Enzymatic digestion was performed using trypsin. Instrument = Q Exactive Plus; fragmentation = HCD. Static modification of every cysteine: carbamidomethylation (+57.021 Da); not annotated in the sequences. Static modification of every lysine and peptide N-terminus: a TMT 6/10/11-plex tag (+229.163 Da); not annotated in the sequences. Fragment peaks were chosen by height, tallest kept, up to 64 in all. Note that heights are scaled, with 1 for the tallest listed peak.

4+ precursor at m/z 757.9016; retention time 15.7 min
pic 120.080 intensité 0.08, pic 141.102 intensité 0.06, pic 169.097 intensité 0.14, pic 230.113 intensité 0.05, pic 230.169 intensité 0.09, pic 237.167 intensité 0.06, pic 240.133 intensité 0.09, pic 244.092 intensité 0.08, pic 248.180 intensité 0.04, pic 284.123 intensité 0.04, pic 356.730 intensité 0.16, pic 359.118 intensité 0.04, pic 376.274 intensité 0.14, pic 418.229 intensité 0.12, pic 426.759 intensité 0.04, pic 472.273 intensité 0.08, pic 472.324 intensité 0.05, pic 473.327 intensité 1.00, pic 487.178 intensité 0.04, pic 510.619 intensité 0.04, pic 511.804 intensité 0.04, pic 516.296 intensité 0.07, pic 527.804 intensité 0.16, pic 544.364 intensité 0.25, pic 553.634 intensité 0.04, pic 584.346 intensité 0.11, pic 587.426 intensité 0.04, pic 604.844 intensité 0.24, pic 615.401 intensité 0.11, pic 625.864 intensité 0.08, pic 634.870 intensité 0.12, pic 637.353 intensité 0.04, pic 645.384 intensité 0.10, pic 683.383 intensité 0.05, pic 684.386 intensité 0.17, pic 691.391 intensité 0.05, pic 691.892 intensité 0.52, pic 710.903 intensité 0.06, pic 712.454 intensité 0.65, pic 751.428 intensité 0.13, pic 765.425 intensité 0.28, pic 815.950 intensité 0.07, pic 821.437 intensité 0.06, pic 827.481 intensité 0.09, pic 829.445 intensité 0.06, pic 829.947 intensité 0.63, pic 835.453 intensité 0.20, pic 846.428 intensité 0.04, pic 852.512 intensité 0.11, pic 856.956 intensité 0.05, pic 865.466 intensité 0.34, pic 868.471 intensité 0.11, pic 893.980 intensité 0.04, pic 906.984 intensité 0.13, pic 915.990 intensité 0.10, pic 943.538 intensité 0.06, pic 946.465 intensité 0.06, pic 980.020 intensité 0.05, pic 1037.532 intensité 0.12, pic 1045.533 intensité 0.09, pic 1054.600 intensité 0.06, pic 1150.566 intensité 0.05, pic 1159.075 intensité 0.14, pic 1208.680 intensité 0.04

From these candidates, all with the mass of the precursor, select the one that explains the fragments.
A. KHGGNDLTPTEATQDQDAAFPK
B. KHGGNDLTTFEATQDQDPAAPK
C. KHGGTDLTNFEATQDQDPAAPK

Answer: C (KHGGTDLTNFEATQDQDPAAPK). Count of matched b and y ions: 4 for A, 19 for B and 23 for C.

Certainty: 0.99
Fragment ions:
imm. F 120.080
int PA-CO 141.102
int PA 169.097
int TQ 230.113
cleaved tag 230.169
y2(2+) 237.167
int PAA 240.133
int QD 244.092
int DPA 284.123
y5(2+) 356.730
int DQD 359.118
y1 376.274
y2 473.327
int QDQD 487.178
b10(3+) 510.619
b6(2+) 527.804
y3 544.364
b11(3+) 553.634
b7(2+) 584.346
b1 587.426
y4 615.401
b8-H2O(2+) 625.864
b8(2+) 634.870
b9-NH3(2+) 683.383
b9(2+) 691.892
y5 712.454
b10(2+) 765.425
b11-NH3(2+) 821.437
y6 827.481
b11(2+) 829.947
b12-NH3(2+) 856.956
b12(2+) 865.466
b13-H2O(2+) 906.984
b13(2+) 915.990
b14(2+) 980.020
b15(2+) 1037.532
b6 1054.600
b17-NH3(2+) 1150.566
b17(2+) 1159.075